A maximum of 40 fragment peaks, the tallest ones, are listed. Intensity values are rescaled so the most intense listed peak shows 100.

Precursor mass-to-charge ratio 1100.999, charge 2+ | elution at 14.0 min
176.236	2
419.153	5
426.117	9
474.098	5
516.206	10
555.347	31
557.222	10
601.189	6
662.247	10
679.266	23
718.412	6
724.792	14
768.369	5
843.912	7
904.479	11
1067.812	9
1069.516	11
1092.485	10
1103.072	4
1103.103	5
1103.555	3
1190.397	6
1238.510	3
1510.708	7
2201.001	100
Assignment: TDQGNYPTC(cam)M(ox)IWYPPLTK
Certainty: 90%
Monoisotopic mass: 2199.9969 Da | Matched intensity: 64% | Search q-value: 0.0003 | Protein: Cilia- and flagella-associated protein 251 (Cfap251, E9Q743) | Species: Mus musculus | Measured neutral mass: 2199.983 Da | Residues whose order the peaks leave open: T1-N5, P7-I11, P14-K18
Explained peaks: 516.206 = b(5), 555.347 = y(5), 662.247 = b(6)-NH3, 679.266 = b(6), 718.412 = y(6), 904.479 = y(7), 1092.485 = parent-NH3++, 2201.001 = parent

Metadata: Species: Mus musculus. Proteins were digested with trypsin.